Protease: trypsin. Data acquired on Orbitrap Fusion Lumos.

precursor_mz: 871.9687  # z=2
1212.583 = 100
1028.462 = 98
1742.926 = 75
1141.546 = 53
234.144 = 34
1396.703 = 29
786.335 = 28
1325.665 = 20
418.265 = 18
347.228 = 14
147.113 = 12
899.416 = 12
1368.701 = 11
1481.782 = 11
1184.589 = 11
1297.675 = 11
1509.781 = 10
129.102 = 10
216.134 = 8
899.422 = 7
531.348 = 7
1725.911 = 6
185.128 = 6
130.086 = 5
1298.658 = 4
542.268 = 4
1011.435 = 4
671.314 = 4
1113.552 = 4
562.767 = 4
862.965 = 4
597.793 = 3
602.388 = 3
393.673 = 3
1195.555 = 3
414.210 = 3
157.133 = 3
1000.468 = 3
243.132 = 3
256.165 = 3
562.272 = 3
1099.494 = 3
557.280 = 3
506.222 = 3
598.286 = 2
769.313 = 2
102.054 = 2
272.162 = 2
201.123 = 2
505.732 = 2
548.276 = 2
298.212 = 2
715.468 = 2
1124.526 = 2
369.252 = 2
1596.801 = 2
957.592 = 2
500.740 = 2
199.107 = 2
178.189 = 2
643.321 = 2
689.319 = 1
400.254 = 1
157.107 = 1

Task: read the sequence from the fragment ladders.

The precursor sits at m/z 871.9687 with charge 2+, so the neutral mass is 1741.923 Da.

y ladder (C-terminus first), start = water + proton (19.018):
y1 147.113: +128.095 = K
y2 234.144: +87.031 = S
y3 347.228: +113.084 = L/I
y4 418.265: +71.037 = A
y5 531.348: +113.083 = L/I
y6 602.388: +71.040 = A
y7 715.468: +113.080 = L/I
y9 957.592: +242.124 = a gap that fits E + L/I, or K + N (order open)
From the last y ion to the whole peptide (MH+): 785.34 = a gap of unknown composition

The b-ion series, read from the N-terminus, with a start of 1.007 (one proton):
b? 414.210: +413.203 = a gap of unknown composition
b? 542.268: +128.058 = Q
b? 671.314: +129.046 = E
b? 786.335: +115.021 = D
b? 899.422: +113.087 = L/I
b? 1028.462: +129.040 = E
b? 1141.546: +113.084 = L/I
b? 1212.583: +71.037 = A
b? 1325.665: +113.082 = L/I
b? 1396.703: +71.038 = A
b? 1509.781: +113.078 = L/I
(MH+ - H2O) less the final b ion: 215.14 = a gap that fits K + S (order open)

So far the sequence reads <413.203>QEDLELALALSK, with masses in place of the unread parts. Leu and Ile weigh the same, so both are written L.

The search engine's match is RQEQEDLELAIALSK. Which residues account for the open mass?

The gap of 413.203 is RQE, calculated 413.202.
The peptide's calculated mass is 1741.921 Da.

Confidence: 99%
Fragment ions: 102.054: imm E, 129.102: y_1-H2O, 130.086: y_1-NH3, 147.113: y_1, 157.133: internal LA-CO, 185.128: internal LA, 201.123: internal LS, 216.134: y_2-H2O, 234.144: y_2, 243.132: internal LE, 256.165: internal AIA, 272.162: internal ALS, 298.212: internal LAI, 347.228: y_3, 369.252: internal LAIA, 400.254: y_4-H2O, 414.210: b_3, 418.265: y_4, 505.732: b_8-H2O^2, 506.222: b_8-NH3^2, 531.348: y_5, 542.268: b_4, 562.272: b_9-H2O^2, 562.767: b_9-NH3^2, 597.793: b_10-H2O^2, 598.286: b_10-NH3^2, 602.388: y_6, 671.314: b_5, 715.468: y_7, 769.313: b_6-NH3, 786.335: b_6, 862.965: precursor-H2O^2, 899.422: b_7, 957.592: y_9, 1000.468: a_8, 1011.435: b_8-NH3, 1028.462: b_8, 1113.552: a_9, 1124.526: b_9-NH3, 1141.546: b_9, 1184.589: a_10, 1195.555: b_10-NH3, 1212.583: b_10, 1297.675: a_11, 1325.665: b_11, 1368.701: a_12, 1396.703: b_12, 1509.781: b_13, 1742.926: precursor